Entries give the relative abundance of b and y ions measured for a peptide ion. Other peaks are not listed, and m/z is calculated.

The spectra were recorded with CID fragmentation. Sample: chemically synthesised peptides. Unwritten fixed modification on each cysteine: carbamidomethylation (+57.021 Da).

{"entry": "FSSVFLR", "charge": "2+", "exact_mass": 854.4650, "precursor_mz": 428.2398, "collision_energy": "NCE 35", "peaks": [[175.119, 50, "y_1"], [235.108, 380, "b_2"], [288.203, 70, "y_2"], [311.190, 20, "y_5^2"], [322.140, 40, "b_3"], [421.208, 60, "b_4"], [435.271, 589, "y_3"], [534.340, 420, "y_4"], [568.277, 10, "b_5"], [621.372, 999, "y_5"], [681.361, 20, "b_6"], [708.404, 200, "y_6"]]}

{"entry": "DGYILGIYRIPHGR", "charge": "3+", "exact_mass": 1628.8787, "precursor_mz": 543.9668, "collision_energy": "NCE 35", "peaks": [[233.630, 20, "y_4^2"], [336.119, 270, "b_3"], [368.222, 30, "y_6^2"], [369.199, 20, "y_3"], [449.203, 240, "b_4"], [466.252, 140, "y_4"], [506.296, 220, "y_8^2"], [526.282, 160, "b_9^2"], [534.807, 609, "y_9^2"], [562.287, 100, "b_5"], [579.336, 20, "y_5"], [582.824, 30, "b_10^2"], [591.349, 649, "y_10^2"], [619.309, 20, "b_6"], [647.891, 999, "y_11^2"], [729.422, 140, "y_12^2"], [732.393, 20, "b_7"], [757.933, 10, "y_13^2"]]}

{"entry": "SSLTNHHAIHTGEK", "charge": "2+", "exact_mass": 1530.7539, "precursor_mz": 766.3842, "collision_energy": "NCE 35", "peaks": [[276.155, 14, "y_2"], [288.155, 28, "b_3"], [333.177, 153, "y_3"], [389.203, 42, "b_4"], [434.225, 402, "y_4"], [446.735, 14, "y_8^2"], [503.246, 14, "b_5"], [515.265, 69, "y_9^2"], [549.776, 97, "b_10^2"], [571.283, 652, "y_5"], [572.286, 194, "y_10^2"], [600.299, 69, "b_11^2"], [622.810, 361, "y_11^2"], [628.810, 69, "b_12^2"], [640.305, 361, "b_6"], [679.352, 361, "y_12^2"], [684.367, 763, "y_6"], [693.331, 999, "b_13^2"], [722.868, 69, "y_13^2"], [755.405, 361, "y_7"], [777.364, 236, "b_7"], [848.401, 361, "b_8"], [892.464, 943, "y_8"], [961.485, 819, "b_9"], [1029.522, 402, "y_9"], [1098.544, 472, "b_10"], [1143.565, 139, "y_10"], [1199.592, 83, "b_11"], [1244.613, 69, "y_11"], [1256.613, 42, "b_12"], [1385.656, 42, "b_13"]]}

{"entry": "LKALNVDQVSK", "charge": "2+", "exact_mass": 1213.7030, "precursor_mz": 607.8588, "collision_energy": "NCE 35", "peaks": [[234.145, 40, "y_2"], [242.186, 120, "b_2"], [313.223, 70, "b_3"], [333.213, 30, "y_3"], [426.307, 60, "b_4"], [461.272, 160, "y_4"], [540.350, 20, "b_5"], [551.317, 260, "y_10^2"], [576.299, 190, "y_5"], [639.419, 50, "b_6"], [675.367, 120, "y_6"], [754.446, 180, "b_7"], [789.410, 330, "y_7"], [882.504, 20, "b_8"], [902.494, 280, "y_8"], [973.531, 999, "y_9"], [981.573, 110, "b_9"], [1068.605, 70, "b_10"]]}

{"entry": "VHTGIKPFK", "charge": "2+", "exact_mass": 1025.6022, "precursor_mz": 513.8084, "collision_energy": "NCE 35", "peaks": [[237.135, 619, "b_2"], [254.648, 10, "b_5^2"], [294.181, 20, "y_2"], [318.695, 10, "b_6^2"], [338.182, 130, "b_3"], [367.221, 20, "b_7^2"], [391.234, 170, "y_3"], [395.204, 20, "b_4"], [440.756, 220, "b_8^2"], [464.274, 270, "y_8^2"], [508.288, 120, "b_5"], [519.329, 30, "y_4"], [632.413, 30, "y_5"], [636.383, 90, "b_6"], [689.434, 270, "y_6"], [790.482, 999, "y_7"], [880.504, 120, "b_8"]]}

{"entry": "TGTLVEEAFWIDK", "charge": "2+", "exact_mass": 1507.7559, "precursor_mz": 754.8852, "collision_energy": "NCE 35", "peaks": [[260.124, 40, "b_3"], [262.140, 80, "y_2"], [373.208, 70, "b_4"], [375.224, 140, "y_3"], [454.729, 190, "y_7^2"], [472.277, 180, "b_5"], [561.303, 420, "y_4"], [601.319, 60, "b_6"], [625.327, 30, "y_10^2"], [675.851, 60, "y_11^2"], [708.372, 340, "y_5"], [730.362, 60, "b_7"], [779.409, 220, "y_6"], [801.399, 110, "b_8"], [908.451, 280, "y_7"], [948.467, 190, "b_9"], [1037.494, 999, "y_8"], [1134.547, 120, "b_10"], [1136.562, 460, "y_9"], [1247.631, 130, "b_11"], [1249.646, 100, "y_10"], [1350.694, 10, "y_11"], [1362.658, 60, "b_12"]]}

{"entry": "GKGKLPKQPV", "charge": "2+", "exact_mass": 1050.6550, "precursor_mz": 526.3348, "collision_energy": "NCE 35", "peaks": [[186.124, 110, "b_2"], [215.139, 769, "y_2"], [243.145, 20, "b_3"], [341.218, 10, "y_6^2"], [343.198, 70, "y_3"], [355.240, 60, "b_7^2"], [371.240, 150, "b_4"], [419.269, 220, "b_8^2"], [433.777, 150, "y_8^2"], [467.795, 529, "b_9^2"], [471.293, 30, "y_4"], [484.324, 400, "b_5"], [497.824, 180, "y_9^2"], [568.345, 500, "y_5"], [581.377, 10, "b_6"], [681.429, 260, "y_6"], [709.472, 290, "b_7"], [809.524, 50, "y_7"], [837.531, 999, "b_8"], [866.546, 360, "y_8"]]}

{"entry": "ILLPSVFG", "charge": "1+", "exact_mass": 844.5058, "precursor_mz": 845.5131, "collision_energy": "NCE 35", "peaks": [[322.176, 40, "y_3"], [409.208, 10, "y_4"], [506.261, 999, "y_5"], [524.344, 20, "b_5"], [619.345, 240, "y_6"]]}

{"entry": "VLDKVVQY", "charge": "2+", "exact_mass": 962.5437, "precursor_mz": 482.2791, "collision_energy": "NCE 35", "peaks": [[182.081, 470, "y_1"], [213.160, 310, "b_2"], [228.644, 30, "b_4^2"], [310.140, 230, "y_2"], [327.713, 10, "b_6^2"], [328.187, 40, "b_3"], [391.742, 420, "b_7^2"], [409.208, 90, "y_3"], [432.745, 40, "y_7^2"], [456.282, 50, "b_4"], [508.277, 30, "y_4"], [555.350, 110, "b_5"], [636.372, 50, "y_5"], [654.419, 430, "b_6"], [751.398, 929, "y_6"], [782.477, 999, "b_7"], [864.483, 70, "y_7"]]}

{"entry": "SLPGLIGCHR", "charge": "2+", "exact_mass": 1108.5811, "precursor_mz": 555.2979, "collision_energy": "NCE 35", "peaks": [[455.240, 999, "y_8^2"], [468.282, 20, "b_5"], [529.230, 70, "y_4"], [642.314, 50, "y_5"], [812.420, 10, "y_7"], [909.472, 50, "y_8"]]}

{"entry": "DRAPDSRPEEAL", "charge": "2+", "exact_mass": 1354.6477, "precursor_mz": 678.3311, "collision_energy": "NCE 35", "peaks": [[272.135, 40, "b_2"], [343.172, 20, "b_3"], [399.696, 10, "b_7^2"], [440.225, 150, "b_4"], [512.744, 70, "b_9^2"], [555.252, 819, "b_5"], [558.277, 50, "y_5"], [577.265, 100, "b_10^2"], [612.784, 50, "b_11^2"], [620.818, 819, "y_11^2"], [642.284, 10, "b_6"], [798.385, 40, "b_7"], [801.410, 999, "y_7"], [916.437, 20, "y_8"], [1013.490, 60, "y_9"], [1084.527, 70, "y_10"]]}

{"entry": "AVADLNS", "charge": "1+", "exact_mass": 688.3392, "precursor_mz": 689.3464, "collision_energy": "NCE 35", "peaks": [[220.093, 20, "y_2"], [242.150, 20, "b_3"], [333.177, 60, "y_3"], [357.177, 110, "b_4"], [448.204, 70, "y_4"], [470.261, 999, "b_5"], [519.241, 210, "y_5"], [584.304, 879, "b_6"]]}

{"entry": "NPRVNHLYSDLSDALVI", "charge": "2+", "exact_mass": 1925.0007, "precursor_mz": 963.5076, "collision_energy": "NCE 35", "peaks": [[581.315, 20, "b_5"], [598.794, 30, "b_10^2"], [655.336, 20, "b_11^2"], [698.852, 20, "b_12^2"], [718.374, 40, "b_6"], [756.365, 150, "b_13^2"], [791.884, 270, "b_14^2"], [831.458, 70, "b_7"], [848.426, 739, "b_15^2"], [857.960, 20, "y_15^2"], [897.960, 999, "b_16^2"], [906.486, 40, "y_16^2"], [932.494, 50, "y_9"], [994.522, 60, "b_8"], [1196.581, 50, "b_10"], [1309.665, 30, "b_11"], [1511.724, 20, "b_13"]]}

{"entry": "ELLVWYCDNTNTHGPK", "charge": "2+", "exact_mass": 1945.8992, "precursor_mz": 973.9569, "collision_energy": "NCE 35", "peaks": [[301.187, 60, "y_3"], [356.218, 150, "b_3"], [438.246, 90, "y_4"], [455.286, 110, "b_4"], [492.231, 20, "y_9^2"], [539.294, 60, "y_5"], [572.246, 50, "y_10^2"], [641.366, 140, "b_5"], [653.337, 150, "y_6"], [746.817, 789, "y_12^2"], [754.384, 100, "y_7"], [796.352, 500, "y_13^2"], [804.429, 190, "b_6"], [852.894, 390, "y_14^2"], [868.427, 390, "y_8"], [900.904, 40, "b_15^2"], [909.436, 130, "y_15^2"], [983.454, 190, "y_9"], [1079.487, 110, "b_8"], [1143.485, 709, "y_10"], [1193.530, 50, "b_9"], [1294.577, 30, "b_10"], [1306.548, 999, "y_11"], [1408.620, 40, "b_11"], [1492.627, 849, "y_12"], [1509.668, 20, "b_12"], [1591.696, 90, "y_13"], [1646.727, 160, "b_13"], [1703.748, 70, "b_14"], [1704.780, 30, "y_14"]]}